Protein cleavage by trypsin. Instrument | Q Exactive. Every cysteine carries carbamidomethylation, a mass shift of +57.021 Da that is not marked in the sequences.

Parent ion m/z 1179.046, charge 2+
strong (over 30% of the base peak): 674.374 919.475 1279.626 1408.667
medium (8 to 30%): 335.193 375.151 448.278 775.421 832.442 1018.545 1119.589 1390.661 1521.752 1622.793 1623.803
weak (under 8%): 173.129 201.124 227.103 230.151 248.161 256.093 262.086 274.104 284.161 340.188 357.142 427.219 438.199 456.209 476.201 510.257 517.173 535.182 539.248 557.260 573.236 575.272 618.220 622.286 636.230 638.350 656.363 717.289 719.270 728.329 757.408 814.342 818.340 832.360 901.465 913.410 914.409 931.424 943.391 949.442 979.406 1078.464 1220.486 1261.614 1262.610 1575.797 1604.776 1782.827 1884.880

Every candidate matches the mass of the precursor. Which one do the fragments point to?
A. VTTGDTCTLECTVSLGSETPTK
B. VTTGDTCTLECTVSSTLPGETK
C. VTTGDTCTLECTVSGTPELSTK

Answer: C

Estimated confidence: 99%
Labelled peaks: a2 at 173.129, b2 at 201.124, internal PE at 227.103, y2-18 at 230.151, y2 at 248.161, internal TGD-18 at 256.093, internal TC at 262.086, internal TGD at 274.104, b3-18 at 284.161, y3 at 335.193, internal PEL at 340.188, internal TTGD at 375.151, internal PELS at 427.219, y4 at 448.278, b5-18 at 456.209, b6-18 at 557.260, b6 at 575.272, y6-18 at 656.363, y6 at 674.374, b7-18 at 717.289, y7-18 at 757.408, y7 at 775.421, b8-18 at 818.340, y8 at 832.442, y9-18 at 901.465, y9 at 919.475, b9-18 at 931.424, y10 at 1018.545, y11 at 1119.589, b11-18 at 1220.486, y12-18 at 1261.614, y12-18 iso1 at 1262.610, y12 at 1279.626, y13-18 at 1390.661, y13 at 1408.667, y14 at 1521.752, y15-18 at 1604.776, y15 at 1622.793, y15 iso1 at 1623.803, y16 at 1782.827